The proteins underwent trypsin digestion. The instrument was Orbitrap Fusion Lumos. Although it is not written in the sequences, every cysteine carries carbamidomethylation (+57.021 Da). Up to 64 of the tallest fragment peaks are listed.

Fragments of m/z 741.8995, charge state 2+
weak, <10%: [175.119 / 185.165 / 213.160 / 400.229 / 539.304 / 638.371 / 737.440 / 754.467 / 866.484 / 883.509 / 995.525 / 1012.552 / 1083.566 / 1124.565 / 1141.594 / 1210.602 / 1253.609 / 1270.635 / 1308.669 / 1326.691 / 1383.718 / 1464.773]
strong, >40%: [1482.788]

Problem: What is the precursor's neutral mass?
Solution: The value is 1481.784 Da, the product of (m/z − 1.00728) and 2.

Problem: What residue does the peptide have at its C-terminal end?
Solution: R, arginine.

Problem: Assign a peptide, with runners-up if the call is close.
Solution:
* VIEEEEVVRPQR, probability 0.99

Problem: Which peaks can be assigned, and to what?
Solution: 175.12 -> y1, 400.23 -> y3, 754.47 -> y6, 883.51 -> y7, 1012.55 -> y8, 1141.59 -> y9, 1270.64 -> y10, 1383.72 -> y11, 213.16 -> b2, 1083.57 -> b9, 1308.67 -> b11, 539.30 -> y4-NH3, 638.37 -> y5-NH3, 737.44 -> y6-NH3, 866.48 -> y7-NH3, 995.53 -> y8-NH3, 1124.57 -> y9-NH3, 1253.61 -> y10-NH3, 185.17 -> a2, 1482.79 -> p

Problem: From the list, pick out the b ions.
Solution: b2, b9 and b11.

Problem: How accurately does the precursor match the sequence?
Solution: The deviation from the calculated m/z of 741.8992 is +0.4 ppm.

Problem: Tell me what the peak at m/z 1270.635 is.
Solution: The signal at m/z 1270.635 is annotated y10: the last 10 residues (EEEEVVRPQR), charge 1+.

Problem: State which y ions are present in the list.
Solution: y1, y3, y6, y7, y8, y9, y10 and y11.